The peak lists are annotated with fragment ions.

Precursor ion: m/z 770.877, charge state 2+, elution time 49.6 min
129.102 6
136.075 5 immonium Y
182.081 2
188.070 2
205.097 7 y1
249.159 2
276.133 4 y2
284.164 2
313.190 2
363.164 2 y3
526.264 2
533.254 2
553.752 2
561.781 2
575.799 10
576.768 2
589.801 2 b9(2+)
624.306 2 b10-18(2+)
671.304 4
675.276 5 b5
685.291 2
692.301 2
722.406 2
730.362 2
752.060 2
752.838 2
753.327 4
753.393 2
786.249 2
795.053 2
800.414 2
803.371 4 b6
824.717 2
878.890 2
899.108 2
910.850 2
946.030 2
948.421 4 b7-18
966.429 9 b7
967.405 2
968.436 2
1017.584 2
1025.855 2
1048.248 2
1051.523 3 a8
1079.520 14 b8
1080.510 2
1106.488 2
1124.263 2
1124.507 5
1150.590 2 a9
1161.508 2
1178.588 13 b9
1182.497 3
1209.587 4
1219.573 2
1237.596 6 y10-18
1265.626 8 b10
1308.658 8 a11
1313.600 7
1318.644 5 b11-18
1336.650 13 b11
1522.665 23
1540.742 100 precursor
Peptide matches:
1. REMEEKYIVSAW [99%]
Modifications: none; Intensity explained: 62%; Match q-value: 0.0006; Species: Homo sapiens; Precursor neutral mass: 1539.739 Da

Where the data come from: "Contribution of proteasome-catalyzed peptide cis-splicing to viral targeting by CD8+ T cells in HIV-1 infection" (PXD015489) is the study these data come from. The sample material stems from Homo sapiens. Recorded for this sample: strain: C8166; material: T cell line cells; treatment: uninfected; extract: HLA class I-bound peptides (W6/32 immunoprecipitation). Note that the peptides were measured with no protease digestion. Instrument of acquisition: Orbitrap Fusion Lumos.